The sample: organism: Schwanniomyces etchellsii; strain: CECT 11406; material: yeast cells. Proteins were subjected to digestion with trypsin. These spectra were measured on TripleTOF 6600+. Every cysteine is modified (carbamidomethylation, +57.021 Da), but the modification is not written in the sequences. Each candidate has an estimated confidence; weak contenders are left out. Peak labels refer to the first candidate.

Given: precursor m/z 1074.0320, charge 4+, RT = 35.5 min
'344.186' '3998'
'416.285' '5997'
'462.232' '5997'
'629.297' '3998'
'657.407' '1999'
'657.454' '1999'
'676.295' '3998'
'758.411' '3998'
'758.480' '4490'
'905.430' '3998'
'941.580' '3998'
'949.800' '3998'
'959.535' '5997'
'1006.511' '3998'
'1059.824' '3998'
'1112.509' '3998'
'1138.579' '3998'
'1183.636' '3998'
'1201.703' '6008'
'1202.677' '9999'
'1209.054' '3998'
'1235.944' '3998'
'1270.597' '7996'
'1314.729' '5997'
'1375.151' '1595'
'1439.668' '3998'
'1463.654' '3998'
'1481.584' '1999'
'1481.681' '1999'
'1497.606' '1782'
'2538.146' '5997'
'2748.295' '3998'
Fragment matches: y4 416.285 | y8 758.480 | y10 +SN 959.535 | y12 +EL 1201.703 | b4 462.232 | b21 2538.146 | b23 +PI 2748.295
Possible peptides:
#1 SVQFIEDSFDTINKHHYDVDFPIENTELSNTAAVLGVK (prob. 60%)